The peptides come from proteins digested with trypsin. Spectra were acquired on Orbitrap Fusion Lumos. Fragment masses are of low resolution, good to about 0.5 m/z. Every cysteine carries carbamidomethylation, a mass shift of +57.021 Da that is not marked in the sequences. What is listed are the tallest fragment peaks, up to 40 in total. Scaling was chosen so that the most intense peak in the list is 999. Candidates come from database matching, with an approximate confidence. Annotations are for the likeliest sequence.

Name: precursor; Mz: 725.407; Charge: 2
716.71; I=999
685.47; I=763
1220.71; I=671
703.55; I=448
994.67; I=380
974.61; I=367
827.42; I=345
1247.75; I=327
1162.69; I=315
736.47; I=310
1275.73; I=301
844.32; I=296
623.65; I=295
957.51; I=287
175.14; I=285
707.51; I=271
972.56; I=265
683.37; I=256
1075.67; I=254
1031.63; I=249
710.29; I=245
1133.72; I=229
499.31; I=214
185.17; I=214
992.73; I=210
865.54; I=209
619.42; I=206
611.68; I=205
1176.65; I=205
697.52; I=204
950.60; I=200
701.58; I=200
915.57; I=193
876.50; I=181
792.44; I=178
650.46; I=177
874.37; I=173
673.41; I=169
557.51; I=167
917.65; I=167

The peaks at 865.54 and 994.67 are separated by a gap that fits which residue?
It works out to 129.13, which fits glutamate (E) (residue mass 129.04).

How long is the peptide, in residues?
Length: 12 residues.

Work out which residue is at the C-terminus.
Arginine (R)

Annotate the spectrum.
y1 (175.14), y6 (736.47), y7 (865.54), y8 (994.67), y10++ (619.42), b7 (827.42), b8 (974.61), b9 (1075.67), b10 (1162.69), b11 (1275.73), y9-NH3 (1133.72), y10-NH3 (1220.71), b8-NH3 (957.51), a2 (185.17), a5 (557.51), precursor-H2O++ (716.71)

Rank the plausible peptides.
VLSREEIFTSLR 99%